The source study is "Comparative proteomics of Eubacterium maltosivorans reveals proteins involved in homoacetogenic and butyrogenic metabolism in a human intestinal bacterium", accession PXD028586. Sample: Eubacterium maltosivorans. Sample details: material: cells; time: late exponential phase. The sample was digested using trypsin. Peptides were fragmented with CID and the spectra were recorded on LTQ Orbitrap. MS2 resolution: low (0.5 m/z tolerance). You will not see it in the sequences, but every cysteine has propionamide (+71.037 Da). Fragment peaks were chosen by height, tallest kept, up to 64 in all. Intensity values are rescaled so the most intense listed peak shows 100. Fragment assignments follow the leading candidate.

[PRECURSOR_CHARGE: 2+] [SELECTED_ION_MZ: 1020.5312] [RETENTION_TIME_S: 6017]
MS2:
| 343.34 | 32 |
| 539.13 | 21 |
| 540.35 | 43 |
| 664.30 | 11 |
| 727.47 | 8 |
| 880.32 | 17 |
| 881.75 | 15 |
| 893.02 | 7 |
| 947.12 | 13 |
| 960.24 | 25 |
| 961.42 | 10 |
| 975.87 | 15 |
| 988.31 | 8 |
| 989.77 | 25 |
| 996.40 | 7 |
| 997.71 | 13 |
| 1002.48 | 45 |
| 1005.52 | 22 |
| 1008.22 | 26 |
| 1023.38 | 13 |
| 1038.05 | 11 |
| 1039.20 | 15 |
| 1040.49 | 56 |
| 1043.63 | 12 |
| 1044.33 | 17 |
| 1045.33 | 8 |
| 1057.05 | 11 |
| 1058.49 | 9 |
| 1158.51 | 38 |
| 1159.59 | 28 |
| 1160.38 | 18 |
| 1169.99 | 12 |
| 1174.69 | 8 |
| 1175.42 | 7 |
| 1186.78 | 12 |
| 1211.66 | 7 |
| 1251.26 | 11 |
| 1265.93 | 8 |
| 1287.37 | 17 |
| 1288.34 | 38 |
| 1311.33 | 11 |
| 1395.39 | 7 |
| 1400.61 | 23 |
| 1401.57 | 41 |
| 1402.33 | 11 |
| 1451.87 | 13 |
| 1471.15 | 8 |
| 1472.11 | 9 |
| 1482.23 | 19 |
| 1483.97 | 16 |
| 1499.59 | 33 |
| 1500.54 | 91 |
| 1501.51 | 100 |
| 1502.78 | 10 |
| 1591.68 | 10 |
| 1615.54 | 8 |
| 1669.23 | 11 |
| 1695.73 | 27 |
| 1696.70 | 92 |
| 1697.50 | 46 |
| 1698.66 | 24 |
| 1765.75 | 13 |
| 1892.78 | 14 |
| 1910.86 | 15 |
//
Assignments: 1002.48 -> y9, 1287.37 -> y11, 1500.54 -> y14, 1615.54 -> y15, 540.35 -> b5, 1288.34 -> b12, 1765.75 -> b17, 1501.51 -> y14 iso1
Peptide call: DPVLDGGVVWLHYIGSGQK (good, 90%)
Calculated mass: 2039.0476 Da
Intensity explained: 26%
From protein: ComF family protein (CPZ25_008450, A0A4P9C7D2)
Taxon: Eubacterium maltosivorans
Precursor neutral mass: 2039.048 Da
Residues the ladder does not order: D1-L4, G6-V8, V9-W10, L11-H12, Y13-G17, Q18-K19